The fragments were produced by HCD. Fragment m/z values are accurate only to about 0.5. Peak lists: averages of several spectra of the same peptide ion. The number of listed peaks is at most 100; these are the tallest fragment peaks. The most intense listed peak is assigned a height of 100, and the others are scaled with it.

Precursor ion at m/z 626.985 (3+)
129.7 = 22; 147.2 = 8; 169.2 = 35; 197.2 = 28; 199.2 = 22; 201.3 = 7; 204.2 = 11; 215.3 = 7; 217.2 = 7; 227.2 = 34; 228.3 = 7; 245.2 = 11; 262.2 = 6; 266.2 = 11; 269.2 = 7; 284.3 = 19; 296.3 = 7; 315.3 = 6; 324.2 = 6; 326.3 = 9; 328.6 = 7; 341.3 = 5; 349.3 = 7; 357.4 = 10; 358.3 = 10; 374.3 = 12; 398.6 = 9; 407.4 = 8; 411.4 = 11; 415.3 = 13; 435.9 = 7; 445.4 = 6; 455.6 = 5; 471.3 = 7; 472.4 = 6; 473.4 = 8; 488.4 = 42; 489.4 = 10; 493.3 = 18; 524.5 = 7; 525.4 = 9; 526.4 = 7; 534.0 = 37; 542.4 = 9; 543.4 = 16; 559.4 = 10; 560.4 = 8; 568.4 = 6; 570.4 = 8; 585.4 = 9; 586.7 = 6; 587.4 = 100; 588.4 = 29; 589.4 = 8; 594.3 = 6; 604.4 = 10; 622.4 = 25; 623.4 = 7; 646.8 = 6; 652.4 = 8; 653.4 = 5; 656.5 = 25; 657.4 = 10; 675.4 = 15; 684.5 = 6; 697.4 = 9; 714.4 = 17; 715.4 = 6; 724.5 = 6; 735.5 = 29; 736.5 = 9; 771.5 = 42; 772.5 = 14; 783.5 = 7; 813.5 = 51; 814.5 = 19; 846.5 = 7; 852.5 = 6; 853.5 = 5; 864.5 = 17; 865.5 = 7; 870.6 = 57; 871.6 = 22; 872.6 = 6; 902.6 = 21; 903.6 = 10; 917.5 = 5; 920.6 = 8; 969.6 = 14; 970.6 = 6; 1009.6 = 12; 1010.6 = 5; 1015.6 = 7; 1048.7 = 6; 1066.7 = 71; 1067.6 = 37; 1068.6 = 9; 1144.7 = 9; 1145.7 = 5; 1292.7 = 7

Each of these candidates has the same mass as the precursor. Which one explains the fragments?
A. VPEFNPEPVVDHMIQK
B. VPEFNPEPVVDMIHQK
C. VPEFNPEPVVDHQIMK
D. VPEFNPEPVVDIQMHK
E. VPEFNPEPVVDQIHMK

(D)

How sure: 99%
Identified fragments: 147.2 y1 | 284.3 y2 | 415.3 y3 | 543.4 y4 | 656.5 y5 | 771.5 y6 | 870.6 y7 | 435.9 y7++ | 969.6 y8 | 1066.7 y9 | 534.0 y9++ | 1292.7 y11 | 646.8 y11++ | 197.2 b2 | 326.3 b3 | 473.4 b4 | 587.4 b5 | 684.5 b6 | 813.5 b7 | 1009.6 b9 | 266.2 y2-H2O | 852.5 y7-H2O | 1048.7 y9-H2O | 570.4 b5-NH3 | 169.2 a2 | 445.4 a4 | 559.4 a5 | 588.4 b5 isotope | 657.4 y5 isotope | 772.5 y6 isotope | 814.5 b7 isotope | 871.6 y7 isotope | 970.6 y8 isotope | 1010.6 b9 isotope | 1067.6 y9 isotope